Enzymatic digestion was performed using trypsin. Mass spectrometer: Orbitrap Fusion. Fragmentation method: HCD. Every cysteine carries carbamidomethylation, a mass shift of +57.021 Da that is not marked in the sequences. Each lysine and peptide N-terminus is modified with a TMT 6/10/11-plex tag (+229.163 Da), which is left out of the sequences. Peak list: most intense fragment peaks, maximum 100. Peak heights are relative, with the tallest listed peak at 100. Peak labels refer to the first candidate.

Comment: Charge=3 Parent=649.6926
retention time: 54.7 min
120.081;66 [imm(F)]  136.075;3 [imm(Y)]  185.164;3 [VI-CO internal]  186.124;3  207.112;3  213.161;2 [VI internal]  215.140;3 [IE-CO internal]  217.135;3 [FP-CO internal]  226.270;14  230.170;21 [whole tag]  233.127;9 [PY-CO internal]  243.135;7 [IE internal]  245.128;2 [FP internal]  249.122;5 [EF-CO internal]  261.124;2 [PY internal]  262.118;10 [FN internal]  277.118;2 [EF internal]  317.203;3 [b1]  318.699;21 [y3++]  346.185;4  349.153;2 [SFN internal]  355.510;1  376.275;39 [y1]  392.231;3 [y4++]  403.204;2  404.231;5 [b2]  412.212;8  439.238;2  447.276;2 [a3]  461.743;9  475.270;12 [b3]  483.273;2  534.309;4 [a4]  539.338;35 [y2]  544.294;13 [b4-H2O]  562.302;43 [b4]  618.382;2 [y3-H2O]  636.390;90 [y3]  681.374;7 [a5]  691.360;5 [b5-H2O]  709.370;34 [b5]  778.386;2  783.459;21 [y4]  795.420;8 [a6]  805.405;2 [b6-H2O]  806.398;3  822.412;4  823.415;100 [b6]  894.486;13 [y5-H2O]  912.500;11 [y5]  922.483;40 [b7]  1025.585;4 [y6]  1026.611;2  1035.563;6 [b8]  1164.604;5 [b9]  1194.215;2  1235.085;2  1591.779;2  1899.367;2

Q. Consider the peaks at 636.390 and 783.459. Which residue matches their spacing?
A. The step is 147.069; phenylalanine (F) has residue mass 147.068 and matches it.

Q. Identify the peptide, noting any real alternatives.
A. SSASFNVIEFPYK (confidence 0.99)

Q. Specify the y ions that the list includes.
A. y1, y2, y3, y4, y5 and y6.

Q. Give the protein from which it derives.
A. Integrin alpha-V (ITGAV, P06756), residues 952 to 964.

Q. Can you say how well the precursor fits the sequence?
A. The calculated value is m/z 649.6924, and the resulting error is +0.2 ppm.